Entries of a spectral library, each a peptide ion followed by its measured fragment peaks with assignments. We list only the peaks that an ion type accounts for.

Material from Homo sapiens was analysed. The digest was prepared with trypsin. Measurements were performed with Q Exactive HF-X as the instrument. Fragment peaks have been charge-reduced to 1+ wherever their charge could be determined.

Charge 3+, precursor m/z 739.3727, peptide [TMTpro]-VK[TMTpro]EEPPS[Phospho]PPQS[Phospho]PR
- 175.119 25 y1
- 255.145 6 y2-NH3
- 272.172 99 y2
- 305.214 16 tag ion
- 341.193 6 y3-H3PO4
- 376.287 9 a1
- 404.283 20 b1
- 566.305 6 y5-H3PO4
- 663.357 100 y6-H3PO4
- 761.334 25 y6
- 965.628 19 b3
- 1066.675 19 a4
- 1094.670 93 b4
- 1191.723 26 b5
- 1357.798 52 b7-H3PO4
P(correct): 99%

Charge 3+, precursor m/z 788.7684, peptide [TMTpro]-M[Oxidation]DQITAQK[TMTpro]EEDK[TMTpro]
- 305.214 52 tag ion
- 451.320 100 y1
- 503.279 49 b2-CH4SO
- 566.348 23 y2
- 567.278 19 b2
- 631.338 25 b3-CH4SO
- 695.337 15 b3
- 695.391 29 y3
- 744.420 31 b4-CH4SO
- 808.419 16 b4
- 824.433 43 y4
- 845.469 14 b5-CH4SO
- 1044.565 12 b7-CH4SO
- 1384.796 16 y6
- 1455.832 33 y7
- 1556.882 26 y8
- 1780.000 21 y10-H2O
- 1798.026 23 y10
- 1849.980 25 b11-CH4SO
- 1913.052 14 y11
P(correct): 99%

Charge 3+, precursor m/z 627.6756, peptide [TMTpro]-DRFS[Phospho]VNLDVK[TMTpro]
- 120.081 7 immonium F
- 288.675 17 b2^2+
- 305.214 12 tag ion
- 420.242 12 b1
- 451.321 34 y1
- 550.389 37 y2
- 665.417 24 y3
- 778.500 8 y4
- 792.433 57 b4-H3PO4
- 891.503 13 b5-H3PO4
- 892.546 8 y5
- 1005.544 29 b6-H3PO4
- 1103.524 8 b6
- 1233.655 100 b8-H3PO4
- 1331.636 8 b8
- 1363.802 6 y9-H3PO4
P(correct): 99%

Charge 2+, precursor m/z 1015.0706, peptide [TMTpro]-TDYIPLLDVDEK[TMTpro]
- 136.076 3 immonium Y
- 183.149 7 int IP-CO
- 211.144 6 int IP
- 305.214 19 tag ion
- 378.267 2 a1
- 406.262 14 b1
- 439.255 11 int PLLD
- 451.320 44 y1
- 521.290 74 b2
- 538.322 4 int PLLDV
- 562.352 7 y2-H2O
- 580.364 30 y2
- 653.352 7 int PLLDVD
- 656.358 18 a3
- 684.353 100 b3
- 695.390 19 y3
- 769.443 28 a4
- 794.458 20 y4
- 797.437 72 b4
- 894.489 4 b5
- 909.486 16 y5
- 1007.575 12 b6
- 1022.570 12 y6
- 1120.658 3 b7
- 1214.694 3 y8-H2O
- 1232.707 62 y8
- 1235.686 9 b8
- 2029.139 18 precursor
P(correct): 99%

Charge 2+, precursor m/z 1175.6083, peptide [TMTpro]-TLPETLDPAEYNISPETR
- 112.087 2 immonium R-NH3
- 141.102 2 int PA-CO
- 158.093 2 y1-NH3
- 169.097 3 int PA
- 175.119 10 y1
- 227.103 3 int PE
- 276.167 7 y2
- 298.140 2 int PAE
- 305.214 10 tag ion
- 378.268 4 a1
- 406.263 29 b1
- 485.236 4 y4-NH3
- 491.352 7 a2
- 501.335 5 b2-H2O
- 502.262 5 y4
- 519.347 21 b2
- 556.262 2 int PETLD
- 589.294 5 y5
- 745.444 4 b4
- 979.485 9 y8
- 1074.601 15 b7
- 1108.526 2 y9
- 1167.106 2 precursor-NH3^2+
- 1259.600 4 y11-NH3
- 1276.618 100 y11
- 1391.646 3 y12
- 1831.874 16 y16
- 2350.212 11 precursor
P(correct): 99%